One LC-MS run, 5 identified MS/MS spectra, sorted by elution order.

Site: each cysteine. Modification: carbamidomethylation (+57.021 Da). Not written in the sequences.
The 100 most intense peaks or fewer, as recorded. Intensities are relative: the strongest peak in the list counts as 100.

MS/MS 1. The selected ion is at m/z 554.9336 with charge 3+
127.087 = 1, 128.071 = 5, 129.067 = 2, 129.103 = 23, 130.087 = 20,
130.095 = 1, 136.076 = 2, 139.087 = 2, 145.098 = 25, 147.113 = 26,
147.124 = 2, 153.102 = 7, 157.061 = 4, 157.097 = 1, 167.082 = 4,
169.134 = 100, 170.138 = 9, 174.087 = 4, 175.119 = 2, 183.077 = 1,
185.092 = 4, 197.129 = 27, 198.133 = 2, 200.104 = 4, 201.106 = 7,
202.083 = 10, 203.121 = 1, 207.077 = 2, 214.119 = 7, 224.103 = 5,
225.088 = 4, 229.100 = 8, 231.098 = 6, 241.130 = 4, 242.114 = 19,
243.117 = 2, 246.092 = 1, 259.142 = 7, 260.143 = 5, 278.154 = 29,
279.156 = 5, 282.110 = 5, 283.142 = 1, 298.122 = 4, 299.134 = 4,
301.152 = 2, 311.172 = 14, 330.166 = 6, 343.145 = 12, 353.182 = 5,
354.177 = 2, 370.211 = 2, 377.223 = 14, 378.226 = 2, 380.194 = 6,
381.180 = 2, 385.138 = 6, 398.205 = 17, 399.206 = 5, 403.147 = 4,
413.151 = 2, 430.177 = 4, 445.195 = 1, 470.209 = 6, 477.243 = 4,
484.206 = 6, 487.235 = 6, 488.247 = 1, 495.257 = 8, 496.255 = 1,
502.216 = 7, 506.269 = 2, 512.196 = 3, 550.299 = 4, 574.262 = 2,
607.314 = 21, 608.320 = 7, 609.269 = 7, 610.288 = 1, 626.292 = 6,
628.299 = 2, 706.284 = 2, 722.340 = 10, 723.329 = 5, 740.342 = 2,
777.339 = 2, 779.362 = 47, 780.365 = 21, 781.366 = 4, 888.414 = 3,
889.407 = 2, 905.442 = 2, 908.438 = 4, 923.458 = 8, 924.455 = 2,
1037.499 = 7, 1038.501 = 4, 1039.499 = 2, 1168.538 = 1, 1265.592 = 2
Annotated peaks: 147.113: y1; 278.154: y2; 377.223: y3; 506.269: y4; 607.314: y5; 722.340: y6; 779.362: y7; 1168.538: y10; 1265.592: y11; 197.129: b2; 311.172: b3; 398.205: b4; 495.257: b5; 129.103: y1-H2O; 130.087: y1-NH3; 260.143: y2-H2O; 380.194: b4-H2O; 381.180: b4-NH3; 477.243: b5-H2O; 169.134: a2; 370.211: a4; 157.097: internal-SP-CO; 167.082: internal-SP-H2O; 174.087: internal-NS-CO; 185.092: internal-SP; 202.083: internal-NS; 214.119: internal-VN; 231.098: internal-TE; 283.142: internal-VNS-H2O; 299.134: internal-NSP; 301.152: internal-VNS; 330.166: internal-TEV; 403.147: internal-GDTE; 445.195: internal-DTEV; 487.235: internal-PM[Oxidation]NK; 170.138: a2 13C; 198.133: b2 13C; 279.156: y2 13C; 378.226: y3 13C; 399.206: b4 13C; 608.320: y5 13C; 780.365: y7 13C; 781.366: y7 13C2
Match: PVNSPM[Oxidation]NKGDTEVMK, probability 0.99

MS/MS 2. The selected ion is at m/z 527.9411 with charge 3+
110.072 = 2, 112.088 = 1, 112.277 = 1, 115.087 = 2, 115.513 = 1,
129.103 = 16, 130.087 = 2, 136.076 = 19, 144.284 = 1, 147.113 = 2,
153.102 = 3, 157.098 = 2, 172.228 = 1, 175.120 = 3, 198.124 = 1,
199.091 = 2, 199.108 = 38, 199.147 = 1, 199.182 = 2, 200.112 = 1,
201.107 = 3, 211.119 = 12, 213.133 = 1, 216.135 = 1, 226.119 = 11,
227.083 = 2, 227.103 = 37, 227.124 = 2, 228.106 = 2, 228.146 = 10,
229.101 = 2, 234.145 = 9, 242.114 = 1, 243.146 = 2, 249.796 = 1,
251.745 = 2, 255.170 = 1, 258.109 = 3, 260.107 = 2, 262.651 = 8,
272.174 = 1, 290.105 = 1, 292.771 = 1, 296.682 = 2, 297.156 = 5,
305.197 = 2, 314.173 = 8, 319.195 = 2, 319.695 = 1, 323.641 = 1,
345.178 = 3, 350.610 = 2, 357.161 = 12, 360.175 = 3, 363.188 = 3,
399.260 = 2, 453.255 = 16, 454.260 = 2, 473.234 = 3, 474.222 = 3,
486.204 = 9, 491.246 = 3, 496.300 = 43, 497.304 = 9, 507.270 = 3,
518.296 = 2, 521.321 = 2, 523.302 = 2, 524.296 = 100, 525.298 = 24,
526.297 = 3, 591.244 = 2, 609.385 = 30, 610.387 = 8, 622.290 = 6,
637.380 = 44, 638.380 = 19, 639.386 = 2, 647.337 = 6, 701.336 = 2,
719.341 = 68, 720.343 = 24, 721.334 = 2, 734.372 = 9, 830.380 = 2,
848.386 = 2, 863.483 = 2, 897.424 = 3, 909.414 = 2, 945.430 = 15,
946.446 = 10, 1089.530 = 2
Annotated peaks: 147.113: y1; 234.145: y2; 363.188: y3; 491.246: y4; 622.290: y5; 719.341: y6; 360.175: y6(2+); 848.386: y7; 945.430: y8; 228.146: b2; 453.255: b4; 524.296: b5; 262.651: b5(2+); 637.380: b6; 319.195: b6(2+); 863.483: b8; 129.103: y1-H2O; 130.087: y1-NH3; 216.135: y2-H2O; 345.178: y3-H2O; 473.234: y4-H2O; 474.222: y4-NH3; 701.336: y6-H2O; 830.380: y7-H2O; 211.119: b2-NH3; 507.270: b5-NH3; 496.300: a5; 609.385: a6; 198.124: internal-PQ-CO; 199.108: internal-PE-CO; 201.107: internal-PM-CO; 226.119: internal-PQ; 227.103: internal-PE; 229.101: internal-PM; 258.109: internal-QE; 260.107: internal-MQ; 297.156: internal-PQA; 357.161: internal-PMQ; 486.204: internal-EPMQ; 112.088: immonium R-NH3; 200.112: internal-PE-CO 13C; 227.124: internal-PQ 13C; 228.106: internal-PE 13C; 319.695: b6(2+) 13C; 454.260: b4 13C; 497.304: a5 13C; 525.298: b5 13C; 526.297: b5 13C2; 610.387: a6 13C; 638.380: b6 13C; 639.386: b6 13C2; 720.343: y6 13C
Match: ARPQALPEPMQESK, probability 0.99

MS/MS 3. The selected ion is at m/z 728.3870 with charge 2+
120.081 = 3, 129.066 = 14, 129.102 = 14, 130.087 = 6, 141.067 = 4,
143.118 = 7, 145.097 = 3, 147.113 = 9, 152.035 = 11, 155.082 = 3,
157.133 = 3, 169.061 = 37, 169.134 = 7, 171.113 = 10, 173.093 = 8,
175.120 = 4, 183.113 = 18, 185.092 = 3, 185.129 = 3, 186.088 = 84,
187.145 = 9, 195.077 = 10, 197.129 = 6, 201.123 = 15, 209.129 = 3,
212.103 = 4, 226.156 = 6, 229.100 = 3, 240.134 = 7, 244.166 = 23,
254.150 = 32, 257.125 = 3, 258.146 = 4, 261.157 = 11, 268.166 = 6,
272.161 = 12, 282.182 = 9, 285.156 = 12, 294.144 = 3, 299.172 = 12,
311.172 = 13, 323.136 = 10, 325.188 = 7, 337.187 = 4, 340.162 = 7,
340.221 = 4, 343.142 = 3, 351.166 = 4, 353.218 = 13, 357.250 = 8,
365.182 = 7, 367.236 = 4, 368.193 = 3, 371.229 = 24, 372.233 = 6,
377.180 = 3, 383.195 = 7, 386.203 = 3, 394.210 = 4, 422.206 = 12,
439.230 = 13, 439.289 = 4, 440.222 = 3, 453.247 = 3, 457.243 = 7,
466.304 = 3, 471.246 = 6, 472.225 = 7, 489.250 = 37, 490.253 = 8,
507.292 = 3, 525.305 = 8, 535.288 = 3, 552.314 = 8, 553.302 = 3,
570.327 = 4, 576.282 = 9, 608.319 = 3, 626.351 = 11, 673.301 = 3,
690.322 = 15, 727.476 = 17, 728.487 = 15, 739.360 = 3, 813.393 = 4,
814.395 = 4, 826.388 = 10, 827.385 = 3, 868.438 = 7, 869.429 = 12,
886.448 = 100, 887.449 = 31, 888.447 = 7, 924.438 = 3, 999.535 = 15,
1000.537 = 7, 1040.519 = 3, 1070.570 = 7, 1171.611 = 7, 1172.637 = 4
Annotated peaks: 147.113: y1; 261.157: y2; 489.250: y4; 576.282: y5; 690.322: y6; 886.448: y8; 999.535: y9; 1070.570: y10; 1171.611: y11; 186.088: b2; 285.156: b3; 386.203: b4; 457.243: b5; 570.327: b6; 129.102: y1-H2O; 130.087: y1-NH3; 472.225: y4-NH3; 673.301: y6-NH3; 868.438: y8-H2O; 869.429: y8-NH3; 169.061: b2-NH3; 368.193: b4-H2O; 439.230: b5-H2O; 552.314: b6-H2O; 553.302: b6-NH3; 145.097: internal-TA-CO; 155.082: internal-TA-H2O; 157.133: internal-AL-CO; 169.134: internal-PV-CO; 173.093: internal-TA; 183.113: internal-VT-H2O; 185.092: internal-SP; 185.129: internal-AL; 197.129: internal-PV; 201.123: internal-VT; 229.100: internal-PM; 254.150: internal-VTA-H2O; 272.161: internal-VTA; 282.182: internal-ALP; 311.172: internal-PVN; 343.142: internal-PMN; 490.253: y4 13C; 887.449: y8 13C; 888.447: y8 13C2; 1000.537: y9 13C
Match: GQVTALPVNSPMNK, probability 0.99

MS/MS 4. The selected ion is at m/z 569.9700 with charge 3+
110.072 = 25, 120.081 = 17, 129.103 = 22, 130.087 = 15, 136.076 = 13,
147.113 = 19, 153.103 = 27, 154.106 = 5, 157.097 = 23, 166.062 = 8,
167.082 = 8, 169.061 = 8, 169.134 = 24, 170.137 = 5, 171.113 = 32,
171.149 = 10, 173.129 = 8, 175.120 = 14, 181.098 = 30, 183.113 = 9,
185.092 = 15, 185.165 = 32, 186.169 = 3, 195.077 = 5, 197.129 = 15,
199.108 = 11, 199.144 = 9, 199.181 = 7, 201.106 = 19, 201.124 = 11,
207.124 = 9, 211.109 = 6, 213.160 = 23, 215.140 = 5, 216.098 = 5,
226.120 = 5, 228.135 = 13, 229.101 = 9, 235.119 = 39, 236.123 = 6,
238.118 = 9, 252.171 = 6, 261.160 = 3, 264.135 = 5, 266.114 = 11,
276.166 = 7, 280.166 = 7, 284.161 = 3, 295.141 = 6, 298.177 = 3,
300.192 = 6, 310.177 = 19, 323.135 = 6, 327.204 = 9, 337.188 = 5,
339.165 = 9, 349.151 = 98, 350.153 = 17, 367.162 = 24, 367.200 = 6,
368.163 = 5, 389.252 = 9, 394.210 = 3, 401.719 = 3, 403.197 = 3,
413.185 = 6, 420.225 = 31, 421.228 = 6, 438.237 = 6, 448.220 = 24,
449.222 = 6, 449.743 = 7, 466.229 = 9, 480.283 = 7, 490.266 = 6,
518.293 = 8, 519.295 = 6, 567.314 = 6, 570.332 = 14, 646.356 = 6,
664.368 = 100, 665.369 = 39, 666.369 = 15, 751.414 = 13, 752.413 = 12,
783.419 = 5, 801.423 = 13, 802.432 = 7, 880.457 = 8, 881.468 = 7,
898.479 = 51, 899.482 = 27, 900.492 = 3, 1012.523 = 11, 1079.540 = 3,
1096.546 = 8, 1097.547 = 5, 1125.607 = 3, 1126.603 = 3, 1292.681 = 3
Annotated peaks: 147.113: y1; 310.177: y2; 367.200: y3; 480.283: y4; 567.314: y5; 284.161: y5(2+); 664.368: y6; 801.423: y7; 898.479: y8; 449.743: y8(2+); 1012.523: y9; 1125.607: y10; 129.103: y1-H2O; 130.087: y1-NH3; 646.356: y6-H2O; 783.419: y7-H2O; 169.061: b2-H2O; 266.114: b3-H2O; 367.162: b4-H2O; 466.229: b5-H2O; 280.166: internal-PTV-H2O; 298.177: internal-PTV; 300.192: internal-TVV; 327.204: internal-VLN; 110.072: immonium H; 136.076: immonium Y; 368.163: b4-H2O 13C; 665.369: y6 13C; 666.369: y6 13C2; 802.432: y7 13C; 899.482: y8 13C; 900.492: y8 13C2; 1126.603: y10 13C
Match: EGPTVVLNPHPSLGYK, probability 0.90

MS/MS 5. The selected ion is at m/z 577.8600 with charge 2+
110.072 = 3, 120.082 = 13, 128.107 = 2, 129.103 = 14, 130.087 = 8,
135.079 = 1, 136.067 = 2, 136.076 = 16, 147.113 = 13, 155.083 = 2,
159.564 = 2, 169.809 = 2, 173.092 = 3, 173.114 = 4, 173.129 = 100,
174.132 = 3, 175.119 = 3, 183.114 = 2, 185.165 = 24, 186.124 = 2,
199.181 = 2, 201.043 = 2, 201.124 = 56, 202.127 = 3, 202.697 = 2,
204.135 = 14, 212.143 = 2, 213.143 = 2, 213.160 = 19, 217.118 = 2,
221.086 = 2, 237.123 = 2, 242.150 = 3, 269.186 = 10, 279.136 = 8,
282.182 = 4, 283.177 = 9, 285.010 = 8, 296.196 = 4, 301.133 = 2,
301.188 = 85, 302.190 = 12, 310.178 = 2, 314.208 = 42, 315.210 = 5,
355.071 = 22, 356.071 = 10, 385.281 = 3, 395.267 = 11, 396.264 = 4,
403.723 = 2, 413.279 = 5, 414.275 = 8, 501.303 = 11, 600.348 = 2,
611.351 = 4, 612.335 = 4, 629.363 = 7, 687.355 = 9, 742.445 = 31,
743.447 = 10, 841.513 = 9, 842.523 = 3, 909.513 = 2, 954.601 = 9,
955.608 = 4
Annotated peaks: 147.113: y1; 204.135: y2; 301.188: y3; 414.275: y4; 501.303: y5; 629.363: y6; 742.445: y7; 841.513: y8; 954.601: y9; 201.124: b2; 314.208: b3; 413.279: b4; 129.103: y1-H2O; 130.087: y1-NH3; 186.124: y2-H2O; 283.177: y3-H2O; 396.264: y4-H2O; 242.150: y5-H2O(2+); 611.351: y6-H2O; 612.335: y6-NH3; 183.114: b2-H2O; 296.196: b3-H2O; 395.267: b4-H2O; 173.129: a2; 385.281: a4; 155.083: internal-PG; 185.165: internal-LV-CO; 213.160: internal-LV; 174.132: a2 13C; 202.127: b2 13C; 302.190: y3 13C; 315.210: b3 13C; 743.447: y7 13C; 842.523: y8 13C; 955.608: y9 13C
Match: SILVLQSLPGK, probability 0.99

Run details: Species sampled: Homo sapiens. MS/MS fragmentation: HCD.